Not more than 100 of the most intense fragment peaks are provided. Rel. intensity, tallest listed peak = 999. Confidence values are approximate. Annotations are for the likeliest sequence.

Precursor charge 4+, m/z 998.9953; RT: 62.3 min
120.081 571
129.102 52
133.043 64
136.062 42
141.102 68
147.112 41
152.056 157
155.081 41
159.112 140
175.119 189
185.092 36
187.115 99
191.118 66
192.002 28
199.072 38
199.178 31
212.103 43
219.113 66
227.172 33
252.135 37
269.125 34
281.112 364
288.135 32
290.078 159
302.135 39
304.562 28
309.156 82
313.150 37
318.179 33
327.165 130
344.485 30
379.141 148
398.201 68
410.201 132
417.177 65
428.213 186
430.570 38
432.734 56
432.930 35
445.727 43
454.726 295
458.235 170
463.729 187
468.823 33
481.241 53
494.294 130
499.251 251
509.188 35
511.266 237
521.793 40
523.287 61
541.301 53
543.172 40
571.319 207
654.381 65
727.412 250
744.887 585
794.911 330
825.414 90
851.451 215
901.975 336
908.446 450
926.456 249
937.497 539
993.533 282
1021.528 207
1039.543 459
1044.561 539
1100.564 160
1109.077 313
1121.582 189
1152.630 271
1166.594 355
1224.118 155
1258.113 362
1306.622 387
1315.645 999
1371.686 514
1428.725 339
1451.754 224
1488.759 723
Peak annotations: a(2) 141.102, internal-GP 155.081, y(1) 175.119, b(3)-H2O 252.135, internal-PTQ-H2O 309.156, internal-PTQ 327.165, b(4) 398.201, internal-PTQT 428.213, y(8) 2+ 432.734, y(4) 458.235, b(5)-H2O 481.241, b(5) 499.251, internal-PTQTI 541.301, y(5) 571.319, internal-PTQTII 654.381, y(7) 727.412, y(15) 2+ 794.911, b(8) 825.414, y(16) 2+ 851.451, y(17) 2+ 901.975, b(9)-H2O 908.446, b(9) 926.456, y(18) 2+ 937.497, b(10)-H2O 1021.528, b(10) 1039.543, y(20) 2+ 1044.561, y(21)-NH3 2+ 1100.564, y(21) 2+ 1109.077, b(11) 1152.630, y(11) 1166.594, y(23) 2+ 1224.118, y(25)-H3PO4 2+ 1315.645, y(27)-H3PO4 2+ 1428.725, y(14) 1451.754
Possible peptides:
1. APTQTPTQTIILNS[+79.9663]DDETLATLHTALQSSHGVLGPER (98%)
Molecular formula: C167H275N48O63P; Monoisotopic mass: 3991.9528 Da; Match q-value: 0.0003; Precursor neutral mass: 3991.952 Da; Order taken from the database: A1-Q4, P6-Q8, L12-S14, T18-L19, T24-L26, Q27-S29, G31-V32, G34-E36

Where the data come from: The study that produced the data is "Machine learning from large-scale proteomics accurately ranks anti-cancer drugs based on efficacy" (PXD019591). This sample is of Homo sapiens origin. The digest was prepared with trypsin. The experiment used Q Exactive Plus as its mass spectrometer.